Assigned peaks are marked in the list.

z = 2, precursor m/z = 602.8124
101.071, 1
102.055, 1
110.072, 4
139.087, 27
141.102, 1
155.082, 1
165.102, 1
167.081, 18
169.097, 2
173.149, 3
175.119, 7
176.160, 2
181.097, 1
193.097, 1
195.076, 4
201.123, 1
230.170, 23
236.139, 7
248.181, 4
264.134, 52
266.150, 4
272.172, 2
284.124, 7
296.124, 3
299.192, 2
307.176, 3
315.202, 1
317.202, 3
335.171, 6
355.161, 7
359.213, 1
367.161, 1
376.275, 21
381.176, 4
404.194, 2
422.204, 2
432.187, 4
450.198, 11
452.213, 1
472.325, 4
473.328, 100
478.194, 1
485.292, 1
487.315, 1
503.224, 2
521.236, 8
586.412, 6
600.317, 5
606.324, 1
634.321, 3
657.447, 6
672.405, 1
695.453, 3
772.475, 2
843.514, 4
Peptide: no peptide assigned
Measured neutral mass: 1203.610 Da

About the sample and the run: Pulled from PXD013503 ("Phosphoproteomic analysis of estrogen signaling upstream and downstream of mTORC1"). This sample is of Homo sapiens origin. The mass spectrometer was Q Exactive.